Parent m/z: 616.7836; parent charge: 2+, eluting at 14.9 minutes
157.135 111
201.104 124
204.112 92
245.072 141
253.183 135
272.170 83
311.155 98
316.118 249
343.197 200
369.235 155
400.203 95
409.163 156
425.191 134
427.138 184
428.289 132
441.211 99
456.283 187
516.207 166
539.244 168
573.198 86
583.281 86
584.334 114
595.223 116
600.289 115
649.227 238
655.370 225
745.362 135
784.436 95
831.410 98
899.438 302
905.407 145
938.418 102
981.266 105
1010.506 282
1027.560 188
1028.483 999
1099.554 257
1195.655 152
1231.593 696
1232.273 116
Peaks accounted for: 649.227 is y6; 343.197 is b4; 456.283 is b5 +L; 584.334 is b6 +Q; 655.370 is b7 +A; 784.436 is b8 +E; 899.438 is b9 +D; 1028.483 is b10 +E; 316.118 is y3-H2O; 157.135 is a2; 428.289 is a5; 245.072 is int ED
Proposed peptides: {"AITGLQAEDEAD": "99%"}
Mods: none; Error: -3.4 ppm; Share of listed intensity explained: 41%; Cleavages seen: 7 of 11; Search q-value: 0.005; Species: Homo sapiens

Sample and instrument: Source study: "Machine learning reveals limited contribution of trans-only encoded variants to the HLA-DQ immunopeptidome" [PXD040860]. The sample originates from Homo sapiens. Experimental condition: run type: fraction series; strain: IHW09023; material: HLA-homozygous B lymphoblastoid cells; medium: RPMI with 15% fetal bovine serum and sodium pyruvate; extract: HLA-DQ-bound peptides (SPVL3 antibody affinity eluate); fraction: RP-HPLC fraction 18. The peptides were analyzed without enzymatic digestion. MS used: TripleTOF 5600.